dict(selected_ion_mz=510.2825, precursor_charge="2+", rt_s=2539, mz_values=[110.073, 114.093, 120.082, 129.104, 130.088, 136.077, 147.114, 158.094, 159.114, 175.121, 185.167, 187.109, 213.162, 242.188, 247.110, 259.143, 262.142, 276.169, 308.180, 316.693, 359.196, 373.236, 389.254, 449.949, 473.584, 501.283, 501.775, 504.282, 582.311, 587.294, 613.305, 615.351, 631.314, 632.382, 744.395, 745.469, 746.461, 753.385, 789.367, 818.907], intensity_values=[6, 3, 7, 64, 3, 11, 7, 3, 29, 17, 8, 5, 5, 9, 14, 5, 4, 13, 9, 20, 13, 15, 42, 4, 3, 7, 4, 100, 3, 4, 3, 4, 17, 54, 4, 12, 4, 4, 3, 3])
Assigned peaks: y4 504.28; y5 632.38; y3 389.25; y5^2 316.69; y1 175.12; b5 631.31; y6^2 373.24; a2 247.11; y2 276.17; y6 745.47; Y immonium 136.08; int LK 242.19; y5-NH3^2 308.18; parent-H2O^2 501.28; y2-NH3 259.14; y5-NH3 615.35; b6 744.40; parent-NH3^2 501.78; b5-H2O 613.31; y1-NH3 158.09
Possible peptides:
- [Gln->pyro-Glu]-QYLKDLTR - very strong
Mods: cyclisation to pyroglutamate on the N-terminus; Calculated monoisotopic mass: 1018.5447 Da; Mass error: +5.6 ppm; Explained intensity: 66%; Bond coverage: 6 of 7; From protein: Carbohydrate sulfotransferase 9 (CHST9, Q7L1S5); Position in protein: 412-419; Organism: Homo sapiens; Order taken from the database: Q1-Y2

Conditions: Source organism: Homo sapiens. Protein digestion was performed with trypsin. Fragmented by HCD.